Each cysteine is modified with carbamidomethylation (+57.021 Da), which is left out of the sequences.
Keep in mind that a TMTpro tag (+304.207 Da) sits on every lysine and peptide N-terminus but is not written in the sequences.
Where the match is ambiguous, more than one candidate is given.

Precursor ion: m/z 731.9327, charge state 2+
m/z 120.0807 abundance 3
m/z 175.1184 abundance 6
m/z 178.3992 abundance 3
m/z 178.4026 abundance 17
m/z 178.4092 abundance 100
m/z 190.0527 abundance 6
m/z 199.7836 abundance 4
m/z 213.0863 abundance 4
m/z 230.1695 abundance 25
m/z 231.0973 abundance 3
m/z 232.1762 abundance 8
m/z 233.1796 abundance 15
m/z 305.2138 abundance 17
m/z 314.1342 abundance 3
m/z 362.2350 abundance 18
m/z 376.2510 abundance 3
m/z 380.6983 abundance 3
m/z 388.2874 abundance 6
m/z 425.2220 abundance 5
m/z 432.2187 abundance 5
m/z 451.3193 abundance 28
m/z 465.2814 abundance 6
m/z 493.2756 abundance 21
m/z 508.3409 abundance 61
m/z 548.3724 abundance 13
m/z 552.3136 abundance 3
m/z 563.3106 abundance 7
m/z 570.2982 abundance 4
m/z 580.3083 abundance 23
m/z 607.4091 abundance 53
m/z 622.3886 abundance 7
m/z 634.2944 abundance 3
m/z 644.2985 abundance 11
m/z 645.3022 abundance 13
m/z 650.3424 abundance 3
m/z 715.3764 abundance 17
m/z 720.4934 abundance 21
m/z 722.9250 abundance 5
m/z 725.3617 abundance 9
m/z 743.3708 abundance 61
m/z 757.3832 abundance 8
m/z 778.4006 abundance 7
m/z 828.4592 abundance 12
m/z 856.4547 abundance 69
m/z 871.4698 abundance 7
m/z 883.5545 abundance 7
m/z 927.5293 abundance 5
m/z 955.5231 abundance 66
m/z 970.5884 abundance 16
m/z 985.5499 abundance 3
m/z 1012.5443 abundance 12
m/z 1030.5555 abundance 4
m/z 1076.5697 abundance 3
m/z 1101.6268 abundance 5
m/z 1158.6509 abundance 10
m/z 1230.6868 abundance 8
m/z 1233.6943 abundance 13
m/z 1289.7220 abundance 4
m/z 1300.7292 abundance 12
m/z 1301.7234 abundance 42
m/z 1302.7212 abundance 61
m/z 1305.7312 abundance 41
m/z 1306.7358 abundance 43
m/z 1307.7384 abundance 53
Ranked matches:
  GMSYIVGK (confidence 99%)
Modified residues: only the fixed ones
Formula: C54[13C]14H113N11[15N]4O17S
Theoretical neutral mass: 1461.8511 Da
Mass error: -0.2 ppm
Explained intensity: 47%
Bond coverage: 7 of 7
Source protein: 5'-nucleotidase domain-containing protein 3 (NT5DC3, Q86UY8)
Protein positions: 309-316
Organism: Homo sapiens
Order taken from the database: none
Matched peaks:
m/z 120.0807 abundance 3 annotation none
m/z 175.1184 abundance 6 annotation none
m/z 178.3992 abundance 3 annotation none
m/z 178.4026 abundance 17 annotation none
m/z 178.4092 abundance 100 annotation none
m/z 190.0527 abundance 6 annotation none
m/z 199.7836 abundance 4 annotation none
m/z 213.0863 abundance 4 annotation none
m/z 230.1695 abundance 25 annotation none
m/z 231.0973 abundance 3 annotation none
m/z 232.1762 abundance 8 annotation none
m/z 233.1796 abundance 15 annotation none
m/z 305.2138 abundance 17 annotation tag ion
m/z 314.1342 abundance 3 annotation none
m/z 362.2350 abundance 18 annotation b1
m/z 376.2510 abundance 3 annotation none
m/z 380.6983 abundance 3 annotation none
m/z 388.2874 abundance 6 annotation none
m/z 425.2220 abundance 5 annotation none
m/z 432.2187 abundance 5 annotation none
m/z 451.3193 abundance 28 annotation y1
m/z 465.2814 abundance 6 annotation a2
m/z 493.2756 abundance 21 annotation b2
m/z 508.3409 abundance 61 annotation y2
m/z 548.3724 abundance 13 annotation none
m/z 552.3136 abundance 3 annotation a3
m/z 563.3106 abundance 7 annotation none
m/z 570.2982 abundance 4 annotation none
m/z 580.3083 abundance 23 annotation b3
m/z 607.4091 abundance 53 annotation y3
m/z 622.3886 abundance 7 annotation none
m/z 634.2944 abundance 3 annotation none
m/z 644.2985 abundance 11 annotation none
m/z 645.3022 abundance 13 annotation none
m/z 650.3424 abundance 3 annotation none
m/z 715.3764 abundance 17 annotation a4
m/z 720.4934 abundance 21 annotation y4
m/z 722.9250 abundance 5 annotation precursor-H2O++
m/z 725.3617 abundance 9 annotation b4-H2O
m/z 743.3708 abundance 61 annotation b4
m/z 757.3832 abundance 8 annotation none
m/z 778.4006 abundance 7 annotation none
m/z 828.4592 abundance 12 annotation a5
m/z 856.4547 abundance 69 annotation b5
m/z 871.4698 abundance 7 annotation none
m/z 883.5545 abundance 7 annotation y5
m/z 927.5293 abundance 5 annotation a6
m/z 955.5231 abundance 66 annotation b6
m/z 970.5884 abundance 16 annotation y6
m/z 985.5499 abundance 3 annotation none
m/z 1012.5443 abundance 12 annotation b7
m/z 1030.5555 abundance 4 annotation none
m/z 1076.5697 abundance 3 annotation none
m/z 1101.6268 abundance 5 annotation y7
m/z 1158.6509 abundance 10 annotation none
m/z 1230.6868 abundance 8 annotation none
m/z 1233.6943 abundance 13 annotation none
m/z 1289.7220 abundance 4 annotation none
m/z 1300.7292 abundance 12 annotation none
m/z 1301.7234 abundance 42 annotation none
m/z 1302.7212 abundance 61 annotation none
m/z 1305.7312 abundance 41 annotation none
m/z 1306.7358 abundance 43 annotation none
m/z 1307.7384 abundance 53 annotation none
Probable second peptide in the scan: GGGSSQAETELLIPDEAGR (3+, m/z 731.04): y1 175.1184, y4 432.2187, b4 563.3106, y6 644.2985, b5 650.3424, y7 757.3832, b6 778.4006

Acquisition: The origin of the sample is Homo sapiens. The study tests whether degrading MDM2 (KTX-049, KT-253) activates p53 more potently than inhibiting it (DS-3032) in Merkel cell carcinoma. In this dataset, virus-positive MCC cell lines MKL-1 and WaGa were treated in triplicate with DMSO, KTX-049 or DS-3032 for 1 or 24 h. Their proteomes were profiled by TMT multiplexing, with each run being one fraction of a cell-line plex. Protein cleavage by trypsin. The peptide ions were fragmented by HCD; the mass spectrometer was Orbitrap Fusion Lumos.